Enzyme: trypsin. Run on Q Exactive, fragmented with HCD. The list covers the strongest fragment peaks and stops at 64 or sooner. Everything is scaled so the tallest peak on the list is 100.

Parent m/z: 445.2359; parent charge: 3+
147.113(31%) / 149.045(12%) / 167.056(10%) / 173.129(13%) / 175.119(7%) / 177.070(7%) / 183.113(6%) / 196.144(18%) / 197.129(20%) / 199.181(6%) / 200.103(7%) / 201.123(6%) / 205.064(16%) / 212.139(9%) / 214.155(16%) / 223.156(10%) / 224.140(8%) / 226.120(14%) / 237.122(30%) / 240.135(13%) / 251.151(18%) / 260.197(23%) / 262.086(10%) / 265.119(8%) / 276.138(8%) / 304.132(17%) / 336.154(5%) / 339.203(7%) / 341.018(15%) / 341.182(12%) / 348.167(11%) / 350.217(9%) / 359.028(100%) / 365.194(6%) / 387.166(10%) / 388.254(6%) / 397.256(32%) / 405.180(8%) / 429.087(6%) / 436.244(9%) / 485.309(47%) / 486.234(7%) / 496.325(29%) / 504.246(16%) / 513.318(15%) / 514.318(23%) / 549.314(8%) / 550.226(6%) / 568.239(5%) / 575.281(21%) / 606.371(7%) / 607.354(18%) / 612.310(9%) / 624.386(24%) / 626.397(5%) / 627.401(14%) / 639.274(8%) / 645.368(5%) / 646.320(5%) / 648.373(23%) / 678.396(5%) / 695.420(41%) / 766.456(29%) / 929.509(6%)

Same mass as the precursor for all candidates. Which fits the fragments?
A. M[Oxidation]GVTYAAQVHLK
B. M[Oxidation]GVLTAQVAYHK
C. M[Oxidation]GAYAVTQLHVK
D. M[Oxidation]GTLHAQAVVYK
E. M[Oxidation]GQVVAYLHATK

Answer: A

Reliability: 99%
Labelled peaks:
147.113  y1+
260.197  y2+
397.256  y3+
496.325  y4+
624.386  y5+
695.420  y6+
766.456  y7+
205.064  b2+
304.132  b3+
405.180  b4+
568.239  b5+
639.274  b6+
607.354  y5-NH3+
678.396  y6-NH3+
240.135  b3-CH4SO+
341.182  b4-CH4SO+
387.166  b4-H2O+
504.246  b5-CH4SO+
575.281  b6-CH4SO+
646.320  b7-CH4SO+
177.070  a2+
276.138  a3+
336.154  internal-TYA
350.217  internal-VHL
365.194  internal-QVH